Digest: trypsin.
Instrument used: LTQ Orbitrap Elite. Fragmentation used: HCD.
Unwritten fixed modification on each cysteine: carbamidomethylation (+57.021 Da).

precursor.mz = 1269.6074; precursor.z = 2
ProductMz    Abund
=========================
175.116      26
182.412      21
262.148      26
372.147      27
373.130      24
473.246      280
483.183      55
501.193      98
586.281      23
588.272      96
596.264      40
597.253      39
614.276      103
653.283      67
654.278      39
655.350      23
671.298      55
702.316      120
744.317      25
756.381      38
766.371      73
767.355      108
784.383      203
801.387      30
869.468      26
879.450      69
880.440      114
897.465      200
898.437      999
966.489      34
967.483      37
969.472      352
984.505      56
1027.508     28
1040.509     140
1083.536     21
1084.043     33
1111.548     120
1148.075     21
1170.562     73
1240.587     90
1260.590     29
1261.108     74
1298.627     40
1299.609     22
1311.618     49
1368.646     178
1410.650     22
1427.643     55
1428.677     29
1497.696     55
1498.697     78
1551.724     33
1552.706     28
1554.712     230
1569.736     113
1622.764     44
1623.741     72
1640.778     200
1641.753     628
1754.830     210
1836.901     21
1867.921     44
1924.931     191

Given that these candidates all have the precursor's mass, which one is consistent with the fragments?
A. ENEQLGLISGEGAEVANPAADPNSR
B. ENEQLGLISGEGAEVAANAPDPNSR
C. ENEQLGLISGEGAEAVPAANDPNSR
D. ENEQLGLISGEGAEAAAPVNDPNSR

Final answer: D, ENEQLGLISGEGAEAAAPVNDPNSR.

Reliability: 99%
Peak assignments:
mz,ion
262.148,y2
373.130,b3
473.246,y4
483.183,b4-H2O
501.193,b4
586.281,a5
588.272,y5
596.264,b5-H2O
597.253,b5-NH3
614.276,b5
653.283,b6-H2O
654.278,b6-NH3
671.298,b6
702.316,y6
766.371,b7-H2O
767.355,b7-NH3
784.383,b7
801.387,y7
869.468,a8
879.450,b8-H2O
880.440,b8-NH3
897.465,b8
898.437,y8
966.489,b9-H2O
969.472,y9
984.505,b9
1040.509,y10
1083.536,y22 2+
1084.043,y22 2+ isotope
1111.548,y11
1170.562,b11
1240.587,y12
1260.590,parent-H2O 2+
1298.627,b13
1311.618,y13
1368.646,y14
1497.696,y15
1498.697,b15
1551.724,b16-H2O
1552.706,b16-NH3
1554.712,y16
1569.736,b16
1622.764,b17-H2O
1623.741,b17-NH3
1640.778,b17
1641.753,y17
1754.830,y18
1836.901,b19
1867.921,y19
1924.931,y20